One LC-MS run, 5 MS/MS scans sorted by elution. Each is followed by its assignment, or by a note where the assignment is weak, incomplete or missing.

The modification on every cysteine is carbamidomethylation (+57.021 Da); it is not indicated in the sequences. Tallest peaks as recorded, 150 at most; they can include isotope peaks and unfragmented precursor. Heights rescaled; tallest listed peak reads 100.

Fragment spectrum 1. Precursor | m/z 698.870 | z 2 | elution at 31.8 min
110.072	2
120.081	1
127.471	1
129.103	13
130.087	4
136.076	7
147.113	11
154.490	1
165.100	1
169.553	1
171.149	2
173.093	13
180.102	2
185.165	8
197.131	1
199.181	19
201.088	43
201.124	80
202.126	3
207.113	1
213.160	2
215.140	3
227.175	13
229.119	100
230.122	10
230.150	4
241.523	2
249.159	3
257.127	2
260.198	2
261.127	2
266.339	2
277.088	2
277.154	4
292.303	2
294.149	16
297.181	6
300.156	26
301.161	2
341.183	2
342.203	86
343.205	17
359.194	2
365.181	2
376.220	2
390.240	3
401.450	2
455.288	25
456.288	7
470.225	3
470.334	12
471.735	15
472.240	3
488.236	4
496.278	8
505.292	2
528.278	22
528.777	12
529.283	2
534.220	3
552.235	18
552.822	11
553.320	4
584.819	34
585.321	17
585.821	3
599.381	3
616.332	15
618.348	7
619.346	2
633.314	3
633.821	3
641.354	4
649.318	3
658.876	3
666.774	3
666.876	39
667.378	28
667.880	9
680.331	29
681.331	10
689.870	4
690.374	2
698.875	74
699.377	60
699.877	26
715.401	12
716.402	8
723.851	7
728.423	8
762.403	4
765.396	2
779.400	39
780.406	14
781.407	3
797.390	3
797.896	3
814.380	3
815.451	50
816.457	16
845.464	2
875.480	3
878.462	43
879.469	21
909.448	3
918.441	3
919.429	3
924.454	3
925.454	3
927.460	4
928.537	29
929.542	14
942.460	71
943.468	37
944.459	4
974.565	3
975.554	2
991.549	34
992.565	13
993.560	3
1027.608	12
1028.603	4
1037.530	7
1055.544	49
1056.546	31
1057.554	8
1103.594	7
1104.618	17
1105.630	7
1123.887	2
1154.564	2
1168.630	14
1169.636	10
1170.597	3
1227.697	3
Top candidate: DIILYVKEEM[Oxidation]K
Probability correct: 0.90
Assigned peaks: 147.113 y1, 294.149 y2, 552.235 y4, 680.331 y5, 779.400 y6, 942.460 y7, 471.735 y7^2+, 1055.544 y8, 528.278 y8^2+, 1168.630 y9, 584.819 y9^2+, 229.119 b2, 342.203 b3, 455.288 b4, 618.348 b5, 974.565 b8, 1103.594 b9, 129.103 y1-H2O, 130.087 y1-NH3, 230.150 y2-CH4SO, 359.194 y3-CH4SO, 488.236 y4-CH4SO, 534.220 y4-H2O, 616.332 y5-CH4SO, 715.401 y6-CH4SO, 878.462 y7-CH4SO, 924.454 y7-H2O, 991.549 y8-CH4SO, 1037.530 y8-H2O, 496.278 y8-CH4SO^2+, 552.822 y9-CH4SO^2+, 201.124 a2, 666.876 precursor-CH4SO^2+, 689.870 precursor-H2O^2+, 698.875 precursor^2+, 199.181 int. II-CO, 227.175 int. II, 249.159 int. LY-CO, 277.088 int. EM[Oxidation], 277.154 int. LY, 390.240 int. ILY, 136.076 immonium Y, 202.126 a2 M+1, 230.122 b2 M+1, 343.205 b3 M+1, 456.288 b4 M+1, 472.240 y7^2+ M+1, 528.777 y8^2+ M+1, 529.283 y8^2+ M+2, 553.320 y9-CH4SO^2+ M+1, 585.321 y9^2+ M+1, 585.821 y9^2+ M+2, 667.378 precursor-CH4SO^2+ M+1, 667.880 precursor-CH4SO^2+ M+2, 681.331 y5 M+1, 690.374 precursor-H2O^2+ M+1, 699.377 precursor^2+ M+1, 699.877 precursor^2+ M+2, 716.402 y6-CH4SO M+1, 780.406 y6 M+1, 781.407 y6 M+2, 879.469 y7-CH4SO M+1, 925.454 y7-H2O M+1, 943.468 y7 M+1, 1056.546 y8 M+1, 1057.554 y8 M+2, 1169.636 y9 M+1

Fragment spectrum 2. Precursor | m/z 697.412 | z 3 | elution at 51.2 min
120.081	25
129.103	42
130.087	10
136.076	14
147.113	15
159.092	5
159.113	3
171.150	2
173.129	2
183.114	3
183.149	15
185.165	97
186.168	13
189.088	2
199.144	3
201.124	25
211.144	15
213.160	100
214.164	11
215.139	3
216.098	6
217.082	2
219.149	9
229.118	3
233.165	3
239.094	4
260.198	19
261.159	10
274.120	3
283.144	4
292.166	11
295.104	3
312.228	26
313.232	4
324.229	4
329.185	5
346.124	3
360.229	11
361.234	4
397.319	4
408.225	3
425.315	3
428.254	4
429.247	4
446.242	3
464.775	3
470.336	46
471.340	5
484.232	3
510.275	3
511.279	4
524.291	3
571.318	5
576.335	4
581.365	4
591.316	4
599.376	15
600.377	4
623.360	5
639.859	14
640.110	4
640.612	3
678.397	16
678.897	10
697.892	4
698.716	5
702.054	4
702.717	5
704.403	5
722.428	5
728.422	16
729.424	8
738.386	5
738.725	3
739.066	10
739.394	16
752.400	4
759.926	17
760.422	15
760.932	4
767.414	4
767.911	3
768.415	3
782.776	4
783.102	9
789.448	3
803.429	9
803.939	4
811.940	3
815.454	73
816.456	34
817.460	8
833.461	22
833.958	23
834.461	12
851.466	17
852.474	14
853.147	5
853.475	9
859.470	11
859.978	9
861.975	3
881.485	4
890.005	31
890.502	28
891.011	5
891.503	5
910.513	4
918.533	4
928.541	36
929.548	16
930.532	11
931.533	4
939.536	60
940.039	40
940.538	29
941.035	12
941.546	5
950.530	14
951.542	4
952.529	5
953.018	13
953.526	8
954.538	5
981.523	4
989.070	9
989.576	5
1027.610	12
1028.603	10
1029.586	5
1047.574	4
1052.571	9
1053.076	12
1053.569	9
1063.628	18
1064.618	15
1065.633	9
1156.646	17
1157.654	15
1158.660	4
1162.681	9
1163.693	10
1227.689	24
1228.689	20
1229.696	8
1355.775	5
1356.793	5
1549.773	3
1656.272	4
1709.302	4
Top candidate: IVVLFYKAEVLSEEPILK
Probability correct: 0.99
Assigned peaks: 147.113 y1, 260.198 y2, 470.336 y4, 599.376 y5, 728.422 y6, 815.454 y7, 408.225 y7^2+, 928.541 y8, 464.775 y8^2+, 1027.610 y9, 1156.646 y10, 1227.689 y11, 1355.775 y12, 678.397 y12^2+, 759.926 y13^2+, 833.461 y14^2+, 890.005 y15^2+, 939.536 y16^2+, 989.070 y17^2+, 213.160 b2, 312.228 b3, 425.315 b4, 1063.628 b9, 1162.681 b10, 859.470 b15^2+, 129.103 y1-H2O, 130.087 y1-NH3, 581.365 y5-H2O, 910.513 y8-H2O, 881.485 y15-NH3^2+, 930.532 y16-H2O^2+, 185.165 a2, 397.319 a4, 171.150 int. VV-CO, 173.129 int. LS-CO, 183.114 int. LS-H2O, 183.149 int. PI-CO, 189.088 int. SE-CO, 199.144 int. VV, 201.124 int. LS, 211.144 int. PI, 217.082 int. SE, 229.118 int. EV, 233.165 int. LF-CO, 261.159 int. LF, 292.166 int. YK, 324.229 int. PIL, 329.185 int. KAE, 346.124 int. SEE, 360.229 int. VLF, 428.254 int. KAEV, 510.275 int. FYKA, 120.081 immonium F, 136.076 immonium Y, 186.168 a2 M+1, 214.164 b2 M+1, 313.232 b3 M+1, 361.234 int. VLF M+1, 471.340 y4 M+1, 600.377 y5 M+1, 678.897 y12^2+ M+1, 729.424 y6 M+1, 760.422 y13^2+ M+1, 816.456 y7 M+1, 817.460 y7 M+2, 833.958 y14^2+ M+1, 834.461 y14^2+ M+2, 859.978 b15^2+ M+1, 890.502 y15^2+ M+1, 891.011 y15^2+ M+2, 929.548 y8 M+1, 940.039 y16^2+ M+1, 940.538 y16^2+ M+2, 941.035 y16^2+ M+3, 989.576 y17^2+ M+1, 1157.654 y10 M+1, 1158.660 y10 M+2, 1163.693 b10 M+1, 1228.689 y11 M+1, 1229.696 y11 M+2

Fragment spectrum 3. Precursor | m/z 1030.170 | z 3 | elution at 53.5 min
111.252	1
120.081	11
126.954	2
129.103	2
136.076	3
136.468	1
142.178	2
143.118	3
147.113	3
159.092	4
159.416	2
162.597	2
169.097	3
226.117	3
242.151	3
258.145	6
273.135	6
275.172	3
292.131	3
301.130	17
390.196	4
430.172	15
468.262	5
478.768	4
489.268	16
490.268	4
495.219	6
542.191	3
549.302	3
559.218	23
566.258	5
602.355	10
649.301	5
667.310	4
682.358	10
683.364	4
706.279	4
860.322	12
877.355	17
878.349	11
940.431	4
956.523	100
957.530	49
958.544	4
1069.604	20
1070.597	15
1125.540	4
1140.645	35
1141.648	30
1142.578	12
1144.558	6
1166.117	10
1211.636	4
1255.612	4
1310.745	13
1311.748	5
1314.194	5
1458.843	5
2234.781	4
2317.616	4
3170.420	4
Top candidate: NWEEFGNPDGPQATSFGIALPAWIVDQK at M+1
Probability correct: 0.90
Assigned peaks: 147.113 y1, 275.172 y2, 390.196 y3, 489.268 y4, 602.355 y5, 956.523 y8, 478.768 y8^2+, 1069.604 y9, 1140.645 y10, 1310.745 y12, 301.130 b2, 430.172 b3, 559.218 b4, 706.279 b5, 877.355 b7, 129.103 y1-H2O, 258.145 y2-NH3, 542.191 b4-NH3, 860.322 b7-NH3, 273.135 a2, 169.097 int. PA, 226.117 int. PQ, 242.151 int. GIA, 292.131 int. SFG, 468.262 int. LPAW, 495.219 int. PDGPQ, 566.258 int. PDGPQA, 682.358 int. PAWIVD, 120.081 immonium F, 159.092 immonium W, 490.268 y4 M+1, 683.364 int. PAWIVD M+1, 957.530 y8 M+1, 1141.648 y10 M+1, 1311.748 y12 M+1

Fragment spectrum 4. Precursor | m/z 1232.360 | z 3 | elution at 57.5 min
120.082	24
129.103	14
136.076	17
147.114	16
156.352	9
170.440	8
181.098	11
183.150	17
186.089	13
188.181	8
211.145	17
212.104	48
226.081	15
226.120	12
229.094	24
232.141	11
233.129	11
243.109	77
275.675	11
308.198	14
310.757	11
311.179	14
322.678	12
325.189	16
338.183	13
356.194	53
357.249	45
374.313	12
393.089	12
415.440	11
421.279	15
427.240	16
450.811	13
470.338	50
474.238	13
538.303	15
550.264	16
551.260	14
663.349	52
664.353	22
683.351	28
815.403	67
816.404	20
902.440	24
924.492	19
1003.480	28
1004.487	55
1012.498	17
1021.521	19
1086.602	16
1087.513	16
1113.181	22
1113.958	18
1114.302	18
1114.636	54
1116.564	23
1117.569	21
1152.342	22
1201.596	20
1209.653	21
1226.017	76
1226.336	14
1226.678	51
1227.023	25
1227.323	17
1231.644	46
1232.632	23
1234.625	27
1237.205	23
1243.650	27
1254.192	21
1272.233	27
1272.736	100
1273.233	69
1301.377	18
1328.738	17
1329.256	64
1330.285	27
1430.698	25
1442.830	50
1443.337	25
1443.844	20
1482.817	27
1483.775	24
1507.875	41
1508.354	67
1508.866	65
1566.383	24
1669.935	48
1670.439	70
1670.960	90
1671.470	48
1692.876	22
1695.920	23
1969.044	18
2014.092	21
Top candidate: QNLPNLMNLIATIFVFAVVIYFQ[Deamidated]GFRVDLPIK
Probability correct: 0.55
Competing matches: QNLPNLMN[Deamidated]LIATIFVFAVVIYFQGFRVDLPIK (prob. 0.20); QNLPNLMNLIATIFVFAVVIYFQGFRVDLPIK at M+1 (prob. 0.10)
Assigned peaks, taking the likeliest candidate: 147.114 y1, 357.249 y3, 470.338 y4, 1483.775 y12, 1237.205 y21^2+, 1272.736 y22^2+, 1329.256 y23^2+, 1442.830 y25^2+, 1508.354 y26^2+, 1113.958 y29^3+, 243.109 b2, 356.194 b3, 1669.935 b29^2+, 129.103 y1-H2O, 226.081 b2-NH3, 338.183 b3-H2O, 550.264 b5-NH3, 663.349 b6-NH3, 1021.521 b9-NH3, 1226.336 precursor-H2O^3+, 1226.678 precursor-NH3^3+, 183.150 int. LP-CO, 211.145 int. LP, 212.104 int. PN, 325.189 int. NLP, 120.082 immonium F, 136.076 immonium Y, 664.353 b6-NH3 M+1, 1114.302 y29^3+ M+1, 1114.636 y29^3+ M+2, 1273.233 y22^2+ M+1, 1443.337 y25^2+ M+1, 1443.844 y25^2+ M+2, 1508.866 y26^2+ M+1, 1670.439 b29^2+ M+1

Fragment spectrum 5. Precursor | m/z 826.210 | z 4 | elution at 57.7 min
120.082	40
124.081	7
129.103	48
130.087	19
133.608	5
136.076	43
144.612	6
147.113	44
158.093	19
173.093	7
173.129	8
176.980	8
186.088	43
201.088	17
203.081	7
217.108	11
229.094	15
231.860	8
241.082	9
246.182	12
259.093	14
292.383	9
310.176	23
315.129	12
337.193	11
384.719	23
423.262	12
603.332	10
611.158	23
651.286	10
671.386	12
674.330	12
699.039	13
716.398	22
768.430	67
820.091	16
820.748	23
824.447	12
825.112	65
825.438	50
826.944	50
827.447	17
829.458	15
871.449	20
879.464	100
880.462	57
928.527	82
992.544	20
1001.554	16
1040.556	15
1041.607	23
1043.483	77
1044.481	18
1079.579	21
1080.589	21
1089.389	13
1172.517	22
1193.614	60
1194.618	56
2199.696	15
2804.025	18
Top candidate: NKLAMLTGVLLANGTLNASILNSLYNENLVK
Probability correct: 0.90
Assigned peaks: 147.113 y1, 246.182 y2, 716.398 y6, 879.464 y7, 992.544 y8, 1079.579 y9, 1193.614 y10, 671.386 b6, 829.458 b8, 928.527 b9, 1041.607 b10, 129.103 y1-H2O, 130.087 y1-NH3, 136.076 immonium Y, 880.462 y7 M+1, 1080.589 y9 M+1, 1194.618 y10 M+1

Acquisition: The sample material stems from Homo sapiens. Digestion enzyme: trypsin. Precursors were fragmented using HCD.